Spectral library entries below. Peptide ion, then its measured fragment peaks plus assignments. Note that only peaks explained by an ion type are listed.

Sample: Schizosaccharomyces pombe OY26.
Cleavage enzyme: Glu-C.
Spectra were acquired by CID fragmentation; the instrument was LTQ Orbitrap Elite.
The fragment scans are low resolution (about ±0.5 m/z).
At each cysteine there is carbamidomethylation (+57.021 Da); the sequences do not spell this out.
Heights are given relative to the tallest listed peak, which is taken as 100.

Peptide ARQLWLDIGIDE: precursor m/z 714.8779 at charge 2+
[245.05, 8] y2-H2O
[263.04, 43] y2
[415.13, 8] y4-H2O
[433.32, 20] y4
[441.39, 5] a4
[469.31, 26] b4
[527.27, 20] b9 2+
[546.23, 26] y5
[547.25, 7] y5 isotope
[627.33, 12] a5
[641.51, 13] b11 2+
[643.23, 10] y6-H2O
[655.41, 66] b5
[656.56, 25] b5 isotope
[661.27, 33] y6
[679.49, 5] y11 2+
[740.57, 5] a6
[756.41, 8] y7-H2O
[768.49, 100] b6
[769.44, 26] b6 isotope
[774.45, 29] y7
[775.44, 14] y7 isotope
[883.51, 54] b7
[884.49, 14] b7 isotope
[960.46, 15] y8
[961.62, 8] y8 isotope
[996.56, 100] b8
[997.54, 49] b8 isotope
[1053.56, 30] b9
[1166.70, 64] b10
[1167.69, 50] b10 isotope
[1281.64, 4] b11
Match confidence: very strong, 99%

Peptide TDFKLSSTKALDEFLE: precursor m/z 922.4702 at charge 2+
[587.39, 43] b5-H2O
[605.29, 68] b5
[692.40, 42] b6
[693.54, 19] b6 isotope
[779.37, 32] b7
[792.64, 87] b14 2+
[814.69, 100] y14 2+
[849.08, 60] b15 2+
[863.45, 17] b8-NH3
[880.51, 23] b8
[964.54, 25] y8
[1008.50, 27] b9
[1061.58, 20] b10-H2O
[1065.60, 20] y9
[1079.56, 37] b10
[1152.69, 46] y10
[1153.69, 24] y10 isotope
[1192.66, 66] b11
[1193.69, 34] b11 isotope
[1239.67, 64] y11
[1240.66, 43] y11 isotope
[1307.71, 34] b12
[1308.73, 20] b12 isotope
[1352.84, 31] y12
[1353.80, 19] y12 isotope
[1436.75, 20] b13
[1583.81, 25] b14
Match confidence: very strong, 99%

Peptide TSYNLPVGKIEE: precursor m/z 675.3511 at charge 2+
[258.99, 8] y2-H2O
[334.08, 4] b3-H2O
[448.15, 2] b4-H2O
[466.16, 5] b4
[551.31, 4] a5
[561.19, 13] b5-H2O
[562.17, 13] b5-NH3
[563.28, 3] b5-NH3 isotope
[575.25, 15] y5
[576.24, 4] y5 isotope
[579.22, 27] b5
[580.18, 6] b5 isotope
[753.29, 6] y7-H2O
[771.36, 100] y7
[772.34, 37] y7 isotope
[775.33, 7] b7
[776.39, 2] b7 isotope
[884.45, 9] y8
[960.37, 6] b9
[998.47, 6] y9
[999.50, 2] y9 isotope
[1073.50, 13] b10
[1074.53, 9] b10 isotope
[1161.57, 3] y10
[1202.58, 5] b11
[1203.58, 3] b11 isotope
Match confidence: very strong, 99%

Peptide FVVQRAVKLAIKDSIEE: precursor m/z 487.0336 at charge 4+
[147.95, 5] y1
[219.07, 13] a2
[247.07, 9] b2
[277.07, 2] y2
[547.96, 18] b10-H2O 2+
[557.10, 24] b10 2+
[567.27, 91] y15 3+
[600.29, 100] y16 3+ or b16 3+
[613.58, 8] b11 2+
Match confidence: very strong, 99%

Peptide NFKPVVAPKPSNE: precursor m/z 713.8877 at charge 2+
[234.06, 11] a2
[372.21, 3] b3-H2O
[373.20, 7] b3-NH3
[390.30, 2] b3
[429.29, 3] y4-NH3
[446.17, 18] y4
[447.15, 3] y4 isotope
[583.47, 21] y11 2+ or b11 2+
[586.39, 5] b5
[656.95, 2] y12 2+
[667.46, 2] b6-H2O
[668.47, 5] b6-NH3
[669.40, 2] b6-NH3 isotope
[671.35, 24] y6
[672.31, 8] y6 isotope
[685.41, 13] b6
[686.31, 3] b6 isotope
[738.48, 3] b7-H2O
[739.62, 2] b7-H2O isotope
[742.42, 20] y7
[743.37, 4] y7 isotope
[756.45, 10] b7
[757.51, 4] b7 isotope
[841.49, 10] y8
[842.65, 3] y8 isotope
[940.57, 4] y9
[941.54, 3] y9 isotope
[981.61, 8] b9
[982.65, 3] b9 isotope
[1019.61, 3] y10-H2O
[1020.57, 5] y10-NH3
[1021.52, 2] y10-NH3 isotope
[1037.58, 100] y10
[1038.55, 60] y10 isotope
Match confidence: very strong, 99%